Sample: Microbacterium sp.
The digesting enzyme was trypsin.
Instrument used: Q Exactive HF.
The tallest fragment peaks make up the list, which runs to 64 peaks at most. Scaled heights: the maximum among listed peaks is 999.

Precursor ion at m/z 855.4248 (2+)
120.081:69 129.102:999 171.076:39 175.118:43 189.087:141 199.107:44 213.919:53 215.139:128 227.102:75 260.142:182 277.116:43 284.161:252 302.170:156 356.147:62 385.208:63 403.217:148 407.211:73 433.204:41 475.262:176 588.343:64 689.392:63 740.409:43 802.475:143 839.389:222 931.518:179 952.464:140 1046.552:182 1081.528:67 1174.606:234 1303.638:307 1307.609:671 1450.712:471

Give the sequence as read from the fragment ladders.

The precursor sits at m/z 855.4248 with charge 2+, so the neutral mass is 1708.835 Da.

y series, C-terminal end first, starting from the mass of water plus a proton (19.018):
y1 175.118: +156.100 = R
y(n) 475.262: +300.144 = a gap that this step does not resolve
y(n) 588.343: +113.081 = L/I
y(n) 689.392: +101.049 = T
y(n) 802.475: +113.083 = L/I
y(n) 931.518: +129.043 = E
y(n) 1046.552: +115.034 = D
y(n) 1174.606: +128.054 = Q
y(n) 1303.638: +129.032 = E
y(n) 1450.712: +147.074 = F
Between the last y ion and the whole peptide (MH+): 259.13 = possibly K + M (order not shown)

b ladder from the N-terminus, baseline proton = 1.007:
b2 260.142: +259.135 = possibly K + M (order not shown)
b3 407.211: +147.069 = F

Combined: {259.135}FEQDELTL{300.144}R. These steps give only the mass of each gap. Mass does not tell L from I, so L stands for either.

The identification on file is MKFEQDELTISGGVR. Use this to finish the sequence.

MK accounts for the 259.135 gap (calc. 259.135).
SGGV accounts for the 300.144 gap (calc. 300.143).
Whole peptide: calculated 1708.845 Da, measured 1708.835.

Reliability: probable
Annotated peaks: 1450.71 (y13), 1303.64 (y12), 1174.61 (y11), 260.14 (b2), 1046.55 (y10), 931.52 (y9), 475.26 (y5), 802.48 (y8), 407.21 (b3), 120.08 (immonium F), 588.34 (y6), 689.39 (y7), 175.12 (y1)
Probable co-eluting peptide: TSLTPEEIGEYSGQAK (2+, m/z 855.41): 189.09 (b2), 302.17 (b3), 403.22 (b4), 839.39 (y8), 952.46 (y9), 1307.61 (y12)